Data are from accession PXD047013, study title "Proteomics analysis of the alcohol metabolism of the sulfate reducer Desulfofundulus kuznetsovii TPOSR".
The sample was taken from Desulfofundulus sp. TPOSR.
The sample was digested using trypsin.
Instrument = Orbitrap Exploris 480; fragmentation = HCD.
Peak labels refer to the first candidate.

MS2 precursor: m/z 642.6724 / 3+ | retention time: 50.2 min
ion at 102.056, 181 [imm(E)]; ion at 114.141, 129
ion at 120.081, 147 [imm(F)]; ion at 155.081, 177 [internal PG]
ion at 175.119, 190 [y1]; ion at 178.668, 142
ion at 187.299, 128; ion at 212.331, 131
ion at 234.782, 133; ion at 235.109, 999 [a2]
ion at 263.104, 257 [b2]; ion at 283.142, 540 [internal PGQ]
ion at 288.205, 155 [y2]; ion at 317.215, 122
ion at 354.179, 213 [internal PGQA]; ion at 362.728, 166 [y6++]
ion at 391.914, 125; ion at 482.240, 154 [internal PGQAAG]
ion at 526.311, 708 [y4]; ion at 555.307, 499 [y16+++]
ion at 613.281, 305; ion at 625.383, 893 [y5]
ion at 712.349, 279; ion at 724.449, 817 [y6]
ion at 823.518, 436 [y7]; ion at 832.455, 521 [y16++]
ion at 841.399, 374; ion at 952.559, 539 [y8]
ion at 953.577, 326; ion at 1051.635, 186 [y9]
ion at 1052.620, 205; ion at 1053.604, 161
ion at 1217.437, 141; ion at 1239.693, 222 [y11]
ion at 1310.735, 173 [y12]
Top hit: DFPGQAAGMVEVVVTHLR - almost certain
PTMs: none
Elemental formula: C85H136N24O25S
Calculated mass: 1924.9829 Da
Cleavages seen: 11 of 17
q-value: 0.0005
Measured neutral mass: 1924.995 Da
Residues whose order the peaks leave open: D1-F2, P3-A6, G8-M9, T15-H16